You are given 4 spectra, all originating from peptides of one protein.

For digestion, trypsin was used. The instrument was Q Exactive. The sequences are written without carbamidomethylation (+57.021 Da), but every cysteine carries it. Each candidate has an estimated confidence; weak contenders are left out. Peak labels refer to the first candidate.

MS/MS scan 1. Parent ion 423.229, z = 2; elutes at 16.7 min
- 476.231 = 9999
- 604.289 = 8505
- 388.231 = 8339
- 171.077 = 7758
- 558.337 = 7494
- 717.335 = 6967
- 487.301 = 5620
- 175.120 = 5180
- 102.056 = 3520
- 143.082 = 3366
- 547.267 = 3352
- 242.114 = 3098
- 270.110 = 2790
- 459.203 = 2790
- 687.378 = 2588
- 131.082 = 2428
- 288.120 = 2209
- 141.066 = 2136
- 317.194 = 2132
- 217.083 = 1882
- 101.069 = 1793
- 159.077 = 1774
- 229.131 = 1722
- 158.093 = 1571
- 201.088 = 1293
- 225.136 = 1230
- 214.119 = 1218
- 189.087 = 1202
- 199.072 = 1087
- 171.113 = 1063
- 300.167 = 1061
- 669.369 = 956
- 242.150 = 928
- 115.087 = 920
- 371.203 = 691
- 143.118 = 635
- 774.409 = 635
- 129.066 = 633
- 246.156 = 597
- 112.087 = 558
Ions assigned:
  175.120 y_1
  246.156 y_2
  317.194 y_3
  388.231 y_4
  487.301 y_5
  558.337 y_6
  687.378 y_7
  774.409 y_8
  159.077 b_2
  288.120 b_3
  158.093 y_1-17
  229.131 y_2-17
  300.167 y_3-17
  371.203 y_4-17
  669.369 y_7-18
  141.066 b_2-18
  270.110 b_3-18
  131.082 a_2
  115.087 internal AA-28
  143.082 internal AA
  143.118 internal AV-28
  171.113 internal AV
  189.087 internal SE-28
  199.072 internal SE-18
  201.088 internal EA
  214.119 internal AAA
  217.083 internal SE
  242.150 internal AVA
  102.056 E immonium
  112.087 R-17 immonium
Peptide: ASEAVAAAR
Confidence: 99%
Alternatives: none

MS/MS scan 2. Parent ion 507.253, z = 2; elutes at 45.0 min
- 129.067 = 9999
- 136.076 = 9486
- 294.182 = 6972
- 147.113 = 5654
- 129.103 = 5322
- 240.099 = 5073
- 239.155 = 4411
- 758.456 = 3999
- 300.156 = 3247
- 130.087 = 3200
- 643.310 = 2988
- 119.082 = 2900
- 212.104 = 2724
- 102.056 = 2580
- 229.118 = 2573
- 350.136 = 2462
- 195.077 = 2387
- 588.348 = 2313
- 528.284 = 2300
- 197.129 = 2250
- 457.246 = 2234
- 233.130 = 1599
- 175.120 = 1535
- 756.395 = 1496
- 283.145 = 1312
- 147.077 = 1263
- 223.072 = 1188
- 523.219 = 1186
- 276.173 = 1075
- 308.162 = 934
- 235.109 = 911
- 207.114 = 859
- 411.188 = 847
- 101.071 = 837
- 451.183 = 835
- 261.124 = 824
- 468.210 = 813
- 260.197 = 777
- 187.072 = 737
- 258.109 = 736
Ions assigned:
  147.113 y_1
  294.182 y_2
  457.246 y_3
  528.284 y_4
  643.310 y_5
  756.395 y_6
  258.109 b_2
  129.103 y_1-18
  130.087 y_1-17
  276.173 y_2-18
  240.099 b_2-18
  468.210 b_4-18
  102.056 a_1
  187.072 internal DA
  207.114 internal AY-28
  229.118 internal ID
  235.109 internal AY
  300.156 internal IDA
  350.136 internal DAY
  101.071 Q immonium
  136.076 Y immonium
Peptide: EQIDAYFK
Confidence: 99%
Alternatives: none

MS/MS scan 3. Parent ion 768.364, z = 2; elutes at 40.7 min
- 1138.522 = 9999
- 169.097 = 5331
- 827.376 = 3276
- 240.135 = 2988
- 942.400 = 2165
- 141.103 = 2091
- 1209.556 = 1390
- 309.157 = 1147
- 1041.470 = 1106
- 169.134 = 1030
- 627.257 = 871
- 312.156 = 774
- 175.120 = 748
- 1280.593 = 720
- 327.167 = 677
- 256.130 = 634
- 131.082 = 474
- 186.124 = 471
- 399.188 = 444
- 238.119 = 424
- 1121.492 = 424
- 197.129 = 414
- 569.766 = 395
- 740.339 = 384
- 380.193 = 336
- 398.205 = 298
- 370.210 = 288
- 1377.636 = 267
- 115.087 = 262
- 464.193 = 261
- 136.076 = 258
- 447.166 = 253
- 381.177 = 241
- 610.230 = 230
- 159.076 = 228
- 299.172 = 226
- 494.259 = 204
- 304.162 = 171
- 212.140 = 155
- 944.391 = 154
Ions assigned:
  175.120 y_1
  304.162 y_2
  464.193 y_3
  627.257 y_4
  740.339 y_5
  827.376 y_6
  942.400 y_7
  1041.470 y_8
  1138.522 y_9
  569.766 y_9(2+)
  1209.556 y_10
  1280.593 y_11
  1377.636 y_12
  159.076 b_2
  256.130 b_3
  327.167 b_4
  398.205 b_5
  447.166 y_3-17
  610.230 y_4-17
  1121.492 y_9-17
  238.119 b_3-18
  309.157 b_4-18
  380.193 b_5-18
  131.082 a_2
  299.172 a_4
  370.210 a_5
  141.103 internal AP-28
  169.097 internal AP
  169.134 internal PV-28
  197.129 internal PV
  240.135 internal APA
  312.156 internal PVD
  399.188 internal PVDS
  136.076 Y immonium
Peptide: SAPAAPVDSIYCER
Confidence: 99%
Alternatives: none

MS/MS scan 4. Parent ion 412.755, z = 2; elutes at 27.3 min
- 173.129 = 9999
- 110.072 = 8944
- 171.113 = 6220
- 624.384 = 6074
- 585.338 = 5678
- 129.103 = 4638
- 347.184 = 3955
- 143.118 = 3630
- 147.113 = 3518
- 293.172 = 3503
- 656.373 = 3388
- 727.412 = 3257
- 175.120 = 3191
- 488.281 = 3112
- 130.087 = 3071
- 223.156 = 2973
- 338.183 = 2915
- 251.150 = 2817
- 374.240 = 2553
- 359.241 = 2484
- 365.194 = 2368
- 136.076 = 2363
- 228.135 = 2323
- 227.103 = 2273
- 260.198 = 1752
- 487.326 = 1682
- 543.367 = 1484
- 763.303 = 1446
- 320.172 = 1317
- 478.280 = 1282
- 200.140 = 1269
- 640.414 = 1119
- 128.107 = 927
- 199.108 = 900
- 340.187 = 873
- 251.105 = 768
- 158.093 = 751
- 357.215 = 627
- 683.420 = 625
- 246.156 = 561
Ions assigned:
  147.113 y_1
  260.198 y_2
  374.240 y_3
  487.326 y_4
  624.384 y_5
  338.183 b_3
  129.103 y_1-18
  130.087 y_1-17
  357.215 y_3-17
  320.172 b_3-18
  173.129 a_2
  365.194 internal HIN
  478.280 internal IHIN
  110.072 H immonium
Peptide: SIHINLK
Confidence: 99%
Alternatives: none
Probably co-isolated: VAAPEIAR, charge 2, m/z 413.74; its peaks: b_2 171.113, y_1 175.120, y_2 246.156, y_3 359.241, y_4 488.281, y_5 585.338, y_6 656.373, y_7 727.412

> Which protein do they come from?
ATP-dependent 6-phosphofructokinase (pfkA, A0AA87TGX3, Treponema medium).

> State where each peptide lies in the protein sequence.
ASEAVAAAR (231-239), EQIDAYFK (341-348), SIHINLK (351-357), SAPAAPVDSIYCER (367-380).

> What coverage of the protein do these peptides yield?
38 of the 455 residues, or 8%.